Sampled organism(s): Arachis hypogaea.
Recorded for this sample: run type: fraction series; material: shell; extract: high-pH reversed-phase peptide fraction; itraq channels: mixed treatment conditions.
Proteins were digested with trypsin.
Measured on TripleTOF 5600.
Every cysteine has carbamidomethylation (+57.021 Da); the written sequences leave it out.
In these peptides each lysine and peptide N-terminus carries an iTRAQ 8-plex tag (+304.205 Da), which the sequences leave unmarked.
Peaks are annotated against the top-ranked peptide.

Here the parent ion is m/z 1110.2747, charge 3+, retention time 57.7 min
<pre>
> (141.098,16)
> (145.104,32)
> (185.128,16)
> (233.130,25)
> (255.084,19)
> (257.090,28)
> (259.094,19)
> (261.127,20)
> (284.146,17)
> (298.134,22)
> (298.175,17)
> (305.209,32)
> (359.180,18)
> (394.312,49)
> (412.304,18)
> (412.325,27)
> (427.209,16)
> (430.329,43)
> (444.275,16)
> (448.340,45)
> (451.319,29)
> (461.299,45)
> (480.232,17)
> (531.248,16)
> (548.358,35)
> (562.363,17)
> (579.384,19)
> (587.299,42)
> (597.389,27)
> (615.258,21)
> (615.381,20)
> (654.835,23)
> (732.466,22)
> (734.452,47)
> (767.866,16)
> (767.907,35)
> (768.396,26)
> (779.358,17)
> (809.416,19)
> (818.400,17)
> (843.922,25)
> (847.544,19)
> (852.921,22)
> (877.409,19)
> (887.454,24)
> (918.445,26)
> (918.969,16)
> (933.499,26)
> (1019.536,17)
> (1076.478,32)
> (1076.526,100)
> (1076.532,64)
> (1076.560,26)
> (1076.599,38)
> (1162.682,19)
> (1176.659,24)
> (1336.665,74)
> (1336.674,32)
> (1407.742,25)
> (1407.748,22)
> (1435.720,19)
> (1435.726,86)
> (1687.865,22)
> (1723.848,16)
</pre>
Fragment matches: 587.299 -> b8^2; 734.452 -> y3; 767.907 -> b11^2; 809.416 -> b12-18^2; 847.544 -> y4; 852.921 -> b13-18^2; 918.445 -> b14-18^2; 1019.536 -> b16^2; 1076.532 -> b7; 1336.665 -> b9; 1407.742 -> a10; 1435.726 -> b10
Possible identities: {"RPASNMDPYVVTSMIAETTILWKP": "good"}
Modified residues: only the fixed ones | Matched intensity: 27% | Neutral mass: 3327.802 Da | Stretches of unproven order: R1-D7, T12-A16, E17-I20, W22-P24